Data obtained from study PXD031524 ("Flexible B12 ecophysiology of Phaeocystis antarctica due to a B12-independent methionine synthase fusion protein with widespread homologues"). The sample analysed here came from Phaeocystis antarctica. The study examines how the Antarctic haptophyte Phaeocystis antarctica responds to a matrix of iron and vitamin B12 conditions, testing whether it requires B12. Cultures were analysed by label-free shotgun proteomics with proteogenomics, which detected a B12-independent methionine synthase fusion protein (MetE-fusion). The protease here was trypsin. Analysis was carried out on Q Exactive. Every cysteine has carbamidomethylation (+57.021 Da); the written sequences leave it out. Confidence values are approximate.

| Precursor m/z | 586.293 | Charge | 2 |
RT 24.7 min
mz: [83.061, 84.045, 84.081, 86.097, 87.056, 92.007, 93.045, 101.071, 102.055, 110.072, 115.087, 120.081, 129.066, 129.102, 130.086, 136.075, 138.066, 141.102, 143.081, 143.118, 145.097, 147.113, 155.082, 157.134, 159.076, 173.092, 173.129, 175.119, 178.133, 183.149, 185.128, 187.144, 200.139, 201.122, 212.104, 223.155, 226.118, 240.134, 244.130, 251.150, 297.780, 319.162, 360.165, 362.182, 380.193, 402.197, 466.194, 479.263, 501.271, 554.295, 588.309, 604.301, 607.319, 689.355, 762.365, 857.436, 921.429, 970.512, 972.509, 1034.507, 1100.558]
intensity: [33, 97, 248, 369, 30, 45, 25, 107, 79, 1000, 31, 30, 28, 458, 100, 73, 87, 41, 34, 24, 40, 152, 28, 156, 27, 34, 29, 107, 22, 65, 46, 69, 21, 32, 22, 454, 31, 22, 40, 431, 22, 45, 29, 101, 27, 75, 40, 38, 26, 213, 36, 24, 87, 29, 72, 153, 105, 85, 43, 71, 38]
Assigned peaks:
y(1) 147.113
y(3) 319.162
y(4) 466.194
y(8) 921.429
y(9) 1034.507
b(2) 251.150
b(3) 380.193
b(4) 479.263
b(5) 607.319
y(1)-H2O 129.102
y(1)-NH3 130.086
y(2)-H2O 244.130
y(4)-CH4SO 402.197
y(8)-CH4SO 857.436
b(3)-H2O 362.182
b(6)-NH3 689.355
a(2) 223.155
precursor-CH4SO²⁺ 554.295
imm E-H2O 84.045
imm K-NH3 84.081
imm L/I 86.097
imm Q 101.071
imm E 102.055
imm H 110.072
Potential peptides:
1. HLEVQVM[Oxidation]GDK (0.99)
Modified residues: oxidation on M7 | Formula: C49H82N14O17S | Calculated mass: 1170.5703 Da | Bonds covered: 8 of 9 | Order taken from the database: G8-D9